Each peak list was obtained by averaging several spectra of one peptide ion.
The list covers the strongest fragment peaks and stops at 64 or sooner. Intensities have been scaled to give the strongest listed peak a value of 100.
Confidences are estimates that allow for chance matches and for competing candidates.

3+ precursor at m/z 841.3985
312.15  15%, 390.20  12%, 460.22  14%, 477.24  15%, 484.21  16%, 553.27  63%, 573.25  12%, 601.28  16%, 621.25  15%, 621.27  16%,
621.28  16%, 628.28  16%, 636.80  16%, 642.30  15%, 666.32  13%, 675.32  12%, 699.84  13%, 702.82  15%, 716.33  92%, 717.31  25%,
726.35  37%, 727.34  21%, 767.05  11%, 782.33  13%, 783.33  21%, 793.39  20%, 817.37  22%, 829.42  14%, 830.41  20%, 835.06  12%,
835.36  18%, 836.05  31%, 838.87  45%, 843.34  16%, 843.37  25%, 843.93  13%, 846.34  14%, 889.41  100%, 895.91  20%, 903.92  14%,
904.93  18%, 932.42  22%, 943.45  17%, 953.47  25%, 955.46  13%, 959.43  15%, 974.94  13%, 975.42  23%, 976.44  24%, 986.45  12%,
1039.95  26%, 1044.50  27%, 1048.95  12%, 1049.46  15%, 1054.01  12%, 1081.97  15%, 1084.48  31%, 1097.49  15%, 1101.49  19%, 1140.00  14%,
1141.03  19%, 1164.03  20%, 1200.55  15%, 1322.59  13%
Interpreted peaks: 390.20 y4; 553.27 y5; 716.33 y6; 829.42 y7; 943.45 y8; 1044.50 y9; 1322.59 y11; 817.37 y14^2; 726.35 b7; 889.41 b8; 986.45 b9; 1101.49 b10; 1200.55 b11; 903.92 b16^2; 702.82 y12-NH3^2; 838.87 b15-NH3^2; 976.44 b17-H2O^2; 312.15 internal-PDV; 460.22 internal-MTNL; 727.34 b7 13C
Putative peptide: HVFGEGVYPDVFMTNLYYGGTR [firm, 99%]
Modifications: none
Elemental formula: C117H164N28O33S
Calculated mass: 2521.1736 Da
Intensity explained: 44%
Bond coverage: 11 of 21

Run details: Taxonomy: Zea mays. MS2 fragmentation method: CID.